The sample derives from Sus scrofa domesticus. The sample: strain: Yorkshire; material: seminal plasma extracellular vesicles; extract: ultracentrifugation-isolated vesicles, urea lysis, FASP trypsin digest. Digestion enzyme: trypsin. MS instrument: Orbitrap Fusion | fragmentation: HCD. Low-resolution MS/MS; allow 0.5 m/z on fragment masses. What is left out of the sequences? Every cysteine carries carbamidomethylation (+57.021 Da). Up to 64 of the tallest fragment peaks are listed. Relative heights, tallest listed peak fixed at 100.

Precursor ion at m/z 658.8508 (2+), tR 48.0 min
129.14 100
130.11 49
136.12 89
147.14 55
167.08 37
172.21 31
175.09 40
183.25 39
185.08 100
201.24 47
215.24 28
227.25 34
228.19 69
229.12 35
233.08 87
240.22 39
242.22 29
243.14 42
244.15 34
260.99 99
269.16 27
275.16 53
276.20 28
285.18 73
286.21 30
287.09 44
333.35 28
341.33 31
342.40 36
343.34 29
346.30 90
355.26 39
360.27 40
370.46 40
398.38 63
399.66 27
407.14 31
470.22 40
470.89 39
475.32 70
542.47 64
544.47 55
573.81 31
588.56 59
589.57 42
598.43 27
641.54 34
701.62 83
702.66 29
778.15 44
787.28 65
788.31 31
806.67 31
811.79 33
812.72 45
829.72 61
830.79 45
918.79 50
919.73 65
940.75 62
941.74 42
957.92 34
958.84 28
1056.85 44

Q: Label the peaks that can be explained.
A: y1-H2O (129.14) | b2 (260.99) | y4 (346.30) | a2 (233.08) | y7 (701.62) | y5 (475.32) | y8 (829.72) | y6 (588.56) | y1 (147.14) | y3 (275.16) | y10 (1056.85) | b2-H2O (243.14) | b3 (360.27) | y7 isotope (702.66) | b5-H2O (598.43)

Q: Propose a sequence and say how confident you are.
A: EMVQQLLEAGAK
Conf.: high

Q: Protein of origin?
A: Alanine aminotransferase 1 (PPP1R16A, A0A287BMB4), residues 118 to 129.

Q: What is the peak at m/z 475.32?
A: Ion: y5. m/z: 475.32. Corresponds to the last 5 residues (EAGAK), charge 1+.

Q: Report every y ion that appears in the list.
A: y1, y3, y4, y5, y6, y7, y8 and y10.

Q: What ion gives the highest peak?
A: m/z 129.14, ion y1-H2O, the last residue (K), charge 1+ after loss of water.